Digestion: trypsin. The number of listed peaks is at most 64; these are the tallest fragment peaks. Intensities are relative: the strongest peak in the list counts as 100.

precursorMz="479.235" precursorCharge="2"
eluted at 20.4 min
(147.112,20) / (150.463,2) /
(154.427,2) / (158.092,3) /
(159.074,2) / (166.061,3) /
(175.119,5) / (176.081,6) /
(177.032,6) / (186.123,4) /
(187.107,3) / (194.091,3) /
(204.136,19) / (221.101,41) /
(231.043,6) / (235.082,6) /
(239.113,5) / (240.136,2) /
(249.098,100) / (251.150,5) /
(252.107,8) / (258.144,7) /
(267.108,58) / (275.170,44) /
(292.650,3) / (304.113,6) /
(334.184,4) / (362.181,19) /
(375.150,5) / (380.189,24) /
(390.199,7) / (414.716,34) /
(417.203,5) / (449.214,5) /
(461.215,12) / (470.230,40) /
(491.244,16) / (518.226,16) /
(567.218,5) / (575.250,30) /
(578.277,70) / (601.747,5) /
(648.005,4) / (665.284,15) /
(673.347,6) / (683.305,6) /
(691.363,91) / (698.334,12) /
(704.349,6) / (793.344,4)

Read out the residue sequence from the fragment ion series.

Precursor neutral mass is 956.455 Da (m/z 479.235, charge state 2+).

y series, reading in from the C-terminus, initial value water plus a proton (19.018):
y1 147.112: +128.094 = K
y2 204.136: +57.024 = G
y3 275.170: +71.034 = A
y4 390.199: +115.029 = D
y5 491.244: +101.045 = T
y6 578.277: +87.033 = S
y7 691.363: +113.086 = L/I
Going from the last y ion to the whole peptide (MH+): 266.10 = a gap that could be E + H

b-ion series, N-terminus onward, starting at 1.007 (a proton):
b2 267.108: +266.101 = a gap that could be E + H
b3 380.189: +113.081 = L/I
b? 683.305: +303.116 = a stretch that the mass alone does not identify
Whole peptide (MH+, less water) minus the last b ion: 256.15 = a gap that could be K + Q

So far the sequence reads [266.101 Da]LSTDAGK, with masses in place of the unread parts. L stands for leucine or isoleucine, which have the same mass.

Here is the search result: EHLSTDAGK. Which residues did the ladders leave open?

266.101 = EH (calculated 266.102)
Whole peptide: calculated 956.456 Da, measured 956.455.

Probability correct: 99%
Matched peaks: [(147.112, "y1"), (186.123, "y2-H2O"), (187.107, "y2-NH3"), (204.136, "y2"), (239.113, "a2"), (249.098, "b2-H2O"), (251.150, "int. HL"), (258.144, "y3-NH3"), (267.108, "b2"), (275.170, "y3"), (304.113, "int. STD"), (362.181, "b3-H2O"), (375.150, "int. STDA"), (380.189, "b3"), (390.199, "y4"), (414.716, "y8^2"), (449.214, "b4-H2O"), (470.230, "prec-H2O^2"), (491.244, "y5"), (578.277, "y6"), (665.284, "b6-H2O"), (673.347, "y7-H2O"), (683.305, "b6"), (691.363, "y7"), (793.344, "b8-H2O")]